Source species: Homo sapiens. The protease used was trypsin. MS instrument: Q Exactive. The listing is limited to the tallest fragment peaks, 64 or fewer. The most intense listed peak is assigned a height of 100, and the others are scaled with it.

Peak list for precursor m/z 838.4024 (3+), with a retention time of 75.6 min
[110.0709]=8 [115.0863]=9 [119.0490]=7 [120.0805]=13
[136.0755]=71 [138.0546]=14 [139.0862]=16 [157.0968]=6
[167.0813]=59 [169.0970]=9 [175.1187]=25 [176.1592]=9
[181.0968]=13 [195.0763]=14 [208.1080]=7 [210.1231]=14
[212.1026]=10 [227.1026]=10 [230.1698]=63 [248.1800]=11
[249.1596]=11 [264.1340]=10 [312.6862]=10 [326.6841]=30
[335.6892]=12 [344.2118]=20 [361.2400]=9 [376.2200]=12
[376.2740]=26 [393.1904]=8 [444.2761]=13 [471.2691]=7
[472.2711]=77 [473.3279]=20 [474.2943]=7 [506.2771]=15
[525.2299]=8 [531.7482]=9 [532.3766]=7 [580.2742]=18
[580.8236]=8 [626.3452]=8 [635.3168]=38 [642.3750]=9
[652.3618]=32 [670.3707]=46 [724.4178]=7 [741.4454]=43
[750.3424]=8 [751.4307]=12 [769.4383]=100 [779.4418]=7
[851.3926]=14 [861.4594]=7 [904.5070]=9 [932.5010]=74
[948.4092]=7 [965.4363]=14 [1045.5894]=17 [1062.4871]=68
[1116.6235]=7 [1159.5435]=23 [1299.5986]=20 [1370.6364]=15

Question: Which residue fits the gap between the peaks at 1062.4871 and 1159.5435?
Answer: The two peaks differ by 97.0564; this matches proline (P), residue mass 97.0528.

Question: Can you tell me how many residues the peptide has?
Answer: 20 residues in total.

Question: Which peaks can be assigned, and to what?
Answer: y1 at 175.1187, y3 at 393.1904, y4 at 506.2771, y5 at 635.3168, y6 at 750.3424, y7 at 851.3926, y8 at 965.4363, y9 at 1062.4871, y9++ at 531.7482, y10 at 1159.5435, y10++ at 580.2742, b1 at 344.2118, b2 at 472.2711, b4 at 670.3707, b5 at 769.4383, b6 at 932.5010, b7 at 1045.5894, b8 at 1116.6235, y8-NH3 at 948.4092, y12-H3PO4 at 1299.5986, y13-H3PO4 at 1370.6364, b4-H2O at 652.3618, b5-H2O at 751.4307, a2 at 444.2761, a4 at 642.3750, a5 at 741.4454, a6 at 904.5070, int. PN at 212.1026, int. VYI at 376.2200, int. PPNTD at 525.2299, immonium Y at 136.0755, intact tag at 230.1698

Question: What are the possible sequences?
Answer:
- [TMT6plex]-NQPTVYIAAS[Phospho]PPNTDELMSR, probability 0.99

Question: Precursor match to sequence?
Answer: The error is -0.7 ppm, given a calculated m/z of 838.4030.